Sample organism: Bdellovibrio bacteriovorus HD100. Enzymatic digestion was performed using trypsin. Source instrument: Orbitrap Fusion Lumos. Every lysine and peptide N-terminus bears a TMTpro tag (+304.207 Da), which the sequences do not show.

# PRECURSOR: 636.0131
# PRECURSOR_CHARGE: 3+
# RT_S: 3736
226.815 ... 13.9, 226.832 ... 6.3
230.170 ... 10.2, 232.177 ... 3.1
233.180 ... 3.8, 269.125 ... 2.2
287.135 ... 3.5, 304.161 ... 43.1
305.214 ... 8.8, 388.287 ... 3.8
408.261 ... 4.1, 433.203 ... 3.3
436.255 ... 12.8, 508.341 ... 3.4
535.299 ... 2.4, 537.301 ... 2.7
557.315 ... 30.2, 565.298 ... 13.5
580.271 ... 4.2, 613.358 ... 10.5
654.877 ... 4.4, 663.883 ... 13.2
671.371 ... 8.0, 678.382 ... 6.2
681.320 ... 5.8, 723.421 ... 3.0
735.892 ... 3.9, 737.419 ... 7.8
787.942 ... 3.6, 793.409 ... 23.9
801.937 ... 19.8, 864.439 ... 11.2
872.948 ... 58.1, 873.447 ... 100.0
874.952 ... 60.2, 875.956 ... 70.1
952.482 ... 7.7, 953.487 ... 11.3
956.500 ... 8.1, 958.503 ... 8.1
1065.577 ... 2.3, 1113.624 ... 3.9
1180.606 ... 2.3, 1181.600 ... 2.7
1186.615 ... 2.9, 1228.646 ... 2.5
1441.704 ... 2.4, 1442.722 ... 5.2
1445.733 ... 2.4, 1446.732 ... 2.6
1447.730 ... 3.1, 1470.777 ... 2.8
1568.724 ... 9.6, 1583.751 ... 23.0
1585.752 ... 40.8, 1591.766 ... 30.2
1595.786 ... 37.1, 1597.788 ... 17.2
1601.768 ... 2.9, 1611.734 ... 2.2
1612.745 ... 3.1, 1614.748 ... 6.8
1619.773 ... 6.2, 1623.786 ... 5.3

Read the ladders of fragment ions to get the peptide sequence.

The precursor sits at m/z 636.0131 with charge 3+, so the neutral mass is 1905.017 Da.

y series, C-terminal end first, starting from the mass of water plus a proton (19.018):
y2 304.161: +285.143 = maybe E + R, or V + W; order not shown
y3 433.203: +129.042 = E
y4 580.271: +147.068 = F
y5 681.320: +101.049 = T
y6 1113.624: +432.304 = K(+304.21)
y7 1228.646: +115.022 = D
y9 1470.777: +242.131 = maybe E + L/I; order not shown
Final y -> MH+: 435.25 = M with the terminal +304.21

Beginning at a proton (1.007), read the b ions from the N-terminus:
b1 436.255: +435.248 = M with the terminal +304.21
b2 565.298: +129.043 = E
b3 678.382: +113.084 = L/I
b4 793.409: +115.027 = D

Putting the steps together: MELDKTFE{285.143}. This is not a full sequence. I and L are not distinguished.

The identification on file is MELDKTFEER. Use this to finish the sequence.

ER accounts for the 285.143 gap (calc. 285.144).
Calculated mass 1905.016 Da; observed 1905.017 Da.

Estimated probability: 0.99
Peaks accounted for:
y2 304.161
y6++ 557.315
b4 793.409
b8++ 801.937
b2 565.298
b6++ 663.883
b1 436.255
b5++ 613.358
tag ion 305.214
y8++ 671.371
b7++ 737.419
b3 678.382
y5 681.320
b6-H2O++ 654.877
y4 580.271
a1 408.261
y9++ 735.892
y6 1113.624
y2-NH3 287.135
y3 433.203
y9 1470.777
a2 537.301
y7 1228.646